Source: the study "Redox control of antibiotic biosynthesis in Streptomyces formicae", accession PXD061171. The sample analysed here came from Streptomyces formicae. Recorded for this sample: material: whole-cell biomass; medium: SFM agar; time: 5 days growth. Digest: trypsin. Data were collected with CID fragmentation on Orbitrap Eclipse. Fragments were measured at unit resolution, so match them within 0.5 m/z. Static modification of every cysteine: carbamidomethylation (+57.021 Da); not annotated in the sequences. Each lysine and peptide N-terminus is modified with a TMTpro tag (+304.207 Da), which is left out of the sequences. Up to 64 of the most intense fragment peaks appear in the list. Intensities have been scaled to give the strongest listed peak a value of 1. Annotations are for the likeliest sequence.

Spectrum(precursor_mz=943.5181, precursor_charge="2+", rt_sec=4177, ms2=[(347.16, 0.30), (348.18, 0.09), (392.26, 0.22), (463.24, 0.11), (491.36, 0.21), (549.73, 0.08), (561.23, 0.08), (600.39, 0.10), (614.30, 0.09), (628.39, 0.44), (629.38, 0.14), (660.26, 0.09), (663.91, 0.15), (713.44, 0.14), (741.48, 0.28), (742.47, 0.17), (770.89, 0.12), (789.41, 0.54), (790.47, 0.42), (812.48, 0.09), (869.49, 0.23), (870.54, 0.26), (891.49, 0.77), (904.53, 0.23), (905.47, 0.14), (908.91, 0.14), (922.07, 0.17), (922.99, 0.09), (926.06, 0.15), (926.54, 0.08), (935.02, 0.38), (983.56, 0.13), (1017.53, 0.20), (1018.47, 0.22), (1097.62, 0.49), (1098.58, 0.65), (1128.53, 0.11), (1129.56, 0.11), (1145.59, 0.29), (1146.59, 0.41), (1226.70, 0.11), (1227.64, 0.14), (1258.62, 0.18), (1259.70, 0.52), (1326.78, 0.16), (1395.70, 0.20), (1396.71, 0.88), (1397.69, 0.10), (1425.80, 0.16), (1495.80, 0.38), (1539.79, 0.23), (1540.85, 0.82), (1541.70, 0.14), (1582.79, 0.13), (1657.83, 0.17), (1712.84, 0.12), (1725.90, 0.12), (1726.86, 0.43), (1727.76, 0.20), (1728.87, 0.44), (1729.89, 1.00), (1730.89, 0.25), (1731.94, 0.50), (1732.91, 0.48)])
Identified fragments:
y3 347.16
b1 392.26
a2 463.24
b2 491.36
y5 561.23
a3 600.39
b3 628.39
b3 M+1 629.38
y6 660.26
a4 713.44
b4 741.48
b4 M+1 742.47
y7 789.41
b5 869.49
y8 904.53
y8 M+1 905.47
y9 1017.53
b7 1097.62
y10-NH3 1128.53
y10 1145.59
b8 1226.70
y11 1258.62
y12 1395.70
b11 1539.79
ID: SVHLQLDEVVDTAR
Conf.: 0.99
Formula: C75[13C]7H137N21[15N]2O27
Calculated monoisotopic mass: 1885.0230 Da
Intensity explained: 31%
Backbone bonds with an ion: 10 of 13
Species: Streptomyces formicae
Observed mass: 1885.022 Da
Order not fixed by the main ion series: V10-D11, T12-R14